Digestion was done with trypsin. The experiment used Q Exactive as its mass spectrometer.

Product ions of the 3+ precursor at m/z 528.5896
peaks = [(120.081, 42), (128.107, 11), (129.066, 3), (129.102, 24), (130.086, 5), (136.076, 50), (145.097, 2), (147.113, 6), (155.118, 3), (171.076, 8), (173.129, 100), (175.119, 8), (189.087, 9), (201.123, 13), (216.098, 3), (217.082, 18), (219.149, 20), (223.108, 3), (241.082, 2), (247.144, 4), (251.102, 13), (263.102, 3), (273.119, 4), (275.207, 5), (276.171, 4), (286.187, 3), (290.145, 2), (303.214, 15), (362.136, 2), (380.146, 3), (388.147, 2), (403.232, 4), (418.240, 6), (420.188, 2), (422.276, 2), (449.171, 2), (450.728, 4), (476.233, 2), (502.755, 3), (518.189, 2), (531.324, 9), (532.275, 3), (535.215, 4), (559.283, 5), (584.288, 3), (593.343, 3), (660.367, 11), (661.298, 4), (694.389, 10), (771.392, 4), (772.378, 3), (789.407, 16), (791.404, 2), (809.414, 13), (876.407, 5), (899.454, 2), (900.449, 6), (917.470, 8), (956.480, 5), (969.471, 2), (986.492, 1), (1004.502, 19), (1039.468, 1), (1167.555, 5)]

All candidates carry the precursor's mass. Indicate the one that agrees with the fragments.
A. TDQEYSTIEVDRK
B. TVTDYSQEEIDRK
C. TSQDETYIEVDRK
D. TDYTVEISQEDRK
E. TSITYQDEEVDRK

Answer: B
Ion matches (b and y): 4 for A, 12 for B, 4 for C, 7 for D and 4 for E.

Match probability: 0.99
Assignments: 129.10 = y1-H2O; 130.09 = y1-NH3; 136.08 = Y immonium; 147.11 = y1; 173.13 = a2; 189.09 = internal TD-CO; 201.12 = b2; 216.10 = internal SQ; 217.08 = internal TD; 223.11 = internal YS-CO; 251.10 = internal YS; 286.19 = y2-NH3; 303.21 = y2; 362.14 = internal TDY-H2O; 380.15 = internal TDY; 418.24 = y3; 450.73 = y7-NH3^2; 502.76 = y8^2; 531.32 = y4; 584.29 = y9^2; 660.37 = y5; 771.39 = y6-H2O; 772.38 = y6-NH3; 789.41 = y6; 899.45 = y7-H2O; 900.45 = y7-NH3; 917.47 = y7; 986.49 = y8-H2O; 1004.50 = y8; 1167.56 = y9